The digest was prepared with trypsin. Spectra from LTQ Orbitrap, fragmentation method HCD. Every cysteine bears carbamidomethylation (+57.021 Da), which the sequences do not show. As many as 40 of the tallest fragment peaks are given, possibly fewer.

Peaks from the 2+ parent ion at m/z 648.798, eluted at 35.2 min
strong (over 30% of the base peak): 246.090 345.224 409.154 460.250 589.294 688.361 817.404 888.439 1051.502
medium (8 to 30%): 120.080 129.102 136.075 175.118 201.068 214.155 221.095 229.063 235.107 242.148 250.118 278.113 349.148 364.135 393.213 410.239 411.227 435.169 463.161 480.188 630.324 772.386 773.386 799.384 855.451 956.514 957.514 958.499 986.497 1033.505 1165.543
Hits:
1. MNYAEVEN(+0.98)GIR, 99%
Modifications: deamidation on N8
Formula: C54H85N15O20S
Matched intensity: 75%
Backbone bonds with an ion: 9 of 10
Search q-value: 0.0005
Neutral mass: 1295.581 Da
Stretches of unproven order: G9-I10
Explained peaks: 136.075 -> imm. Y; 175.118 -> y1; 229.063 -> b2-NH3; 235.107 -> internal YA; 246.090 -> b2; 250.118 -> internal NY-CO; 278.113 -> internal NY; 345.224 -> y3; 349.148 -> internal NYA; 409.154 -> b3; 460.250 -> y4; 463.161 -> b4-NH3; 480.188 -> b4; 589.294 -> y5; 688.361 -> y6; 799.384 -> y7-H2O; 817.404 -> y7; 888.439 -> y8; 1051.502 -> y9; 1165.543 -> y10